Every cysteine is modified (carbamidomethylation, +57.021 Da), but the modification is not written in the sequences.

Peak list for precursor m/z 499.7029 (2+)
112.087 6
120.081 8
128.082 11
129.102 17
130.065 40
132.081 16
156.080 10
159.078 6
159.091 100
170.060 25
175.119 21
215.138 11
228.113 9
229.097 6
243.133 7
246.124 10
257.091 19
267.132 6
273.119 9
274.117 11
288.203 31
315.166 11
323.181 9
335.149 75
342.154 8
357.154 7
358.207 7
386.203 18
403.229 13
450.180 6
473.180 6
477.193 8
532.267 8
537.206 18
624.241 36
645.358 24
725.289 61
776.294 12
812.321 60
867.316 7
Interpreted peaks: imm(W) = 159.091 | y2 = 335.149 | y6 = 725.289 | y7 = 812.321 | y5 = 624.241 | y1 = 175.119 | y4 = 537.206 | b2 = 274.117 | a2 = 246.124 | b3-H2O = 357.154 | imm(R-NH3) = 112.087 | y3 = 450.180
Proposed sequence: WSTSSDCR
Estimated probability: 0.99
Molecular formula: C39H59N13O16S; Calculated monoisotopic mass: 997.3923 Da; Backbone bonds with an ion: 7 of 7; Neutral mass: 997.391 Da; Order not fixed by the main ion series: none

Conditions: The sample was prepared from Marchantia polymorpha. Conditions of this sample: run type: fraction series; material: thallus with rhizoids; pooled conditions: Tak-1, Tak-2, Mpfer-1, Mpmri-1; extract: strong cation exchange fractionation; fraction: SCX fraction 6. Peptides were produced with trypsin as the protease. Instrument used: Q Exactive Plus. Fragmentation used: HCD.